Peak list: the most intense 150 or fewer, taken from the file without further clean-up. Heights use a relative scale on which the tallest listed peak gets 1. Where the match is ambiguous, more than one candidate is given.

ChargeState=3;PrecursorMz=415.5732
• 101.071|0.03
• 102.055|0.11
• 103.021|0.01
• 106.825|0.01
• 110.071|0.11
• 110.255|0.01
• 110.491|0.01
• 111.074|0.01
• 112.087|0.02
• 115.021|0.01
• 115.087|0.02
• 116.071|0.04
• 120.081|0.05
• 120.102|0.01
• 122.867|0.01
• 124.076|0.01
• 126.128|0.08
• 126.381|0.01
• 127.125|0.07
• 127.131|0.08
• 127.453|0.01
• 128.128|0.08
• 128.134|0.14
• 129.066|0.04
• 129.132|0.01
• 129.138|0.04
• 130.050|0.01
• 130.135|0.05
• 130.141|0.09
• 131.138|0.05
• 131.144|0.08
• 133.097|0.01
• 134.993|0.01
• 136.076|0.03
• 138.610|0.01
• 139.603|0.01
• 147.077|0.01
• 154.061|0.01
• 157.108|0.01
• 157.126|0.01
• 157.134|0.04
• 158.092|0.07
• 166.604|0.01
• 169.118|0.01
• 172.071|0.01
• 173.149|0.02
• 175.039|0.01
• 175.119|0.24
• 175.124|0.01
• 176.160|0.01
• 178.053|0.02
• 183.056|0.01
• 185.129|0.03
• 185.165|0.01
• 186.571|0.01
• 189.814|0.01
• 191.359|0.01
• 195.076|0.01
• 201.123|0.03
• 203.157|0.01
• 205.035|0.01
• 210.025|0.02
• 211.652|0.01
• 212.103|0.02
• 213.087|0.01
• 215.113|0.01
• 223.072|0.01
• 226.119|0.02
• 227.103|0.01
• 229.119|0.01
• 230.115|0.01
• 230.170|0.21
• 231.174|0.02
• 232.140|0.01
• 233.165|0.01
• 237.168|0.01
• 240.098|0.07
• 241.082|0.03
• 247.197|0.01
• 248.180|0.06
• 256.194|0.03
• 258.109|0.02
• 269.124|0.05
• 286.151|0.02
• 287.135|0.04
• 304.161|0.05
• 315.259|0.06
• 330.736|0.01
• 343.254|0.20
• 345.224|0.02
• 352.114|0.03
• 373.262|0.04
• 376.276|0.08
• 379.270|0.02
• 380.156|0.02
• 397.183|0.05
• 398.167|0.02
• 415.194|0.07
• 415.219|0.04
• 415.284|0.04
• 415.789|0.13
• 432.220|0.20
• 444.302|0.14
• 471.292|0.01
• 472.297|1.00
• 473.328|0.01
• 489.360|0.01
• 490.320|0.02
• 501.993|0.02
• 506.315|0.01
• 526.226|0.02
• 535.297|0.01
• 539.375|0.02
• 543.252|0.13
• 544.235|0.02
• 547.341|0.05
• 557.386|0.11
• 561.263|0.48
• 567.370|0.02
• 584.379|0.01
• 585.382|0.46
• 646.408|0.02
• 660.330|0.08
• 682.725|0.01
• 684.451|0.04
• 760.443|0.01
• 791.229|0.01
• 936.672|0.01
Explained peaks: 175.119 y1 | 304.161 y2 | 432.220 y3 | 561.263 y4 | 660.330 y5 | 343.254 b1 | 472.297 b2 | 585.382 b3 | 684.451 b4 | 157.108 y1-H2O | 158.092 y1-NH3 | 286.151 y2-H2O | 287.135 y2-NH3 | 543.252 y4-H2O | 544.235 y4-NH3 | 567.370 b3-H2O | 315.259 a1 | 444.302 a2 | 557.386 a3 | 201.123 internal VE-CO | 229.119 internal VE | 230.115 internal EQ-CO | 240.098 internal EQ-H2O | 258.109 internal EQ | 101.071 immonium Q | 102.055 immonium E | 112.087 immonium R-NH3 | 230.170 cleaved tag | 126.128 reporter ion | 127.125 reporter ion | 127.131 reporter ion | 128.128 reporter ion | 128.134 reporter ion | 129.132 reporter ion | 129.138 reporter ion | 130.135 reporter ion | 130.141 reporter ion | 131.138 reporter ion | 131.144 reporter ion | 231.174 cleaved tag isotope
First choice: (tmt)-LELVEQER
Certainty: almost certain
Molecular formula: C51[13C]4H94N13[15N]O18
Calculated monoisotopic mass: 1243.6975 Da
Precursor error: +0.2 ppm
Explained intensity: 73%
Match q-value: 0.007
From protein: Periplakin (PPL, O60437)
Protein's organism: Homo sapiens
Observed mass: 1243.698 Da
Order taken from the database: none

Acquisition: Derived from Homo sapiens. The proteins had been digested by trypsin. Spectra from Q Exactive HF-X. Note that fragments of known charge are reported as if singly charged.